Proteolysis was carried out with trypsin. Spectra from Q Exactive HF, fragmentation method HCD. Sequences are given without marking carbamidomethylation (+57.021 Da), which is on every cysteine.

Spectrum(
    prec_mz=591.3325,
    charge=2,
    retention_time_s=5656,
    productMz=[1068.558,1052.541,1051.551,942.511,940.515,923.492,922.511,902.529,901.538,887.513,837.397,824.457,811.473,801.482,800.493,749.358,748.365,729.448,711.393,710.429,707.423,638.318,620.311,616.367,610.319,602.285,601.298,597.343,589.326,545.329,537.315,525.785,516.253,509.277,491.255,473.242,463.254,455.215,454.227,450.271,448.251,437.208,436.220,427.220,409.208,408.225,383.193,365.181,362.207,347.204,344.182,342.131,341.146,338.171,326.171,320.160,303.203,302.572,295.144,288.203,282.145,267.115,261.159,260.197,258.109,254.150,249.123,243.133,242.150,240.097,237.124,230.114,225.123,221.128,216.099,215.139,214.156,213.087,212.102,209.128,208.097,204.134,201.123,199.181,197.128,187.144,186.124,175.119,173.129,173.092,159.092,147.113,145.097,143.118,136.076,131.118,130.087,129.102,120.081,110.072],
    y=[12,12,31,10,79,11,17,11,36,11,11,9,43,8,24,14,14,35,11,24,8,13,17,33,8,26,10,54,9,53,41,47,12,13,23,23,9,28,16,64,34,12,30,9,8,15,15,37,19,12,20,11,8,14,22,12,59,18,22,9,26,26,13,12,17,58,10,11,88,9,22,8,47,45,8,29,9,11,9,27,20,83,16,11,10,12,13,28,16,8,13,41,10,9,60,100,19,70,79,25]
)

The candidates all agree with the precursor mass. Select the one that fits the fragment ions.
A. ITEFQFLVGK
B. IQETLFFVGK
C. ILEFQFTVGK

Option B: IQETLFFVGK.

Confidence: 0.99
Interpreted peaks:
- y1, 147.113
- y2, 204.134
- y3, 303.203
- y4, 450.271
- y5, 597.343
- y6, 710.429
- y7, 811.473
- y8, 940.515
- b2, 242.150
- y1-H2O, 129.102
- y1-NH3, 130.087
- y2-H2O, 186.124
- y6-NH3(2+), 347.204
- y8-H2O, 922.511
- y8-NH3, 923.492
- y9-NH3, 1051.551
- y9-H2O(2+), 525.785
- b2-NH3, 225.123
- b4-H2O, 454.227
- b4-NH3, 455.215
- a2, 214.156
- internal ETL-H2O, 326.171
- internal ETL, 344.182
- internal TLF, 362.207
- internal TLFF, 509.277
- imm. F, 120.081